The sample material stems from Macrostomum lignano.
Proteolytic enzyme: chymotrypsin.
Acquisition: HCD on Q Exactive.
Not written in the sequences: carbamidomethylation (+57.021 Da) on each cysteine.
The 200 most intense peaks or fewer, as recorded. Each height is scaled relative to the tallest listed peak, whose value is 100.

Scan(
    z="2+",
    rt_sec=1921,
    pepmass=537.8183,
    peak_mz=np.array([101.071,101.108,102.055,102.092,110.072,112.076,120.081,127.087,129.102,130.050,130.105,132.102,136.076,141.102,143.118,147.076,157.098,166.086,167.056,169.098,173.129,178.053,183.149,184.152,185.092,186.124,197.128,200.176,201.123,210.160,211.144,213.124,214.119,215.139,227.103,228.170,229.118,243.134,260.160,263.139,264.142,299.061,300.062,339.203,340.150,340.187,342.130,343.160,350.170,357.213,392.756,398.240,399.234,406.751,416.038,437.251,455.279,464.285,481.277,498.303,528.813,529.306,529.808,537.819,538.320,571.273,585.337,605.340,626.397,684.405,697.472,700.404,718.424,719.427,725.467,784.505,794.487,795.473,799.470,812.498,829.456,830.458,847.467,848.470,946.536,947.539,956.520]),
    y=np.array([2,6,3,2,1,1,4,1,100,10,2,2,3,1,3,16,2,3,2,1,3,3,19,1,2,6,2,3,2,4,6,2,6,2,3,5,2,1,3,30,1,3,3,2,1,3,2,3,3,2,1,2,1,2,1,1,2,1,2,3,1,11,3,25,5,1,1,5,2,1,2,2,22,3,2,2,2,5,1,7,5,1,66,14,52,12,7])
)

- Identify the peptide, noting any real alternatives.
  KVEIRVSPF (0.99)

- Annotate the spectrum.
  101.108: a1, 102.055: E immonium, 120.081: F immonium, 157.098: SP-CO internal, 166.086: y1, 185.092: SP internal, 200.176: a2, 201.123: VE-CO internal, 210.160: b2-H2O, 211.144: b2-NH3, 215.139: EI-CO internal, 228.170: b2, 229.118: VE internal, 243.134: EI internal, 263.139: y2, 264.142: y2 iso1, 339.203: b3-H2O, 340.187: b3-NH3, 350.170: y3, 357.213: b3, 398.240: b7-NH3²⁺, 399.234: EIR internal, 406.751: b7²⁺, 455.279: b8²⁺, 498.303: VEIR internal, 528.813: precursor-H2O²⁺, 529.306: precursor-NH3²⁺, 529.808: precursor-NH3²⁺ iso1, 537.819: precursor²⁺, 538.320: precursor²⁺ iso1, 605.340: y5, 626.397: b5, 697.472: a6, 718.424: y6, 719.427: y6 iso1, 725.467: b6, 784.505: a7, 794.487: b7-H2O, 795.473: b7-NH3, 812.498: b7, 829.456: y7-H2O, 830.458: y7-H2O iso1, 847.467: y7, 848.470: y7 iso1, 946.536: y8, 947.539: y8 iso1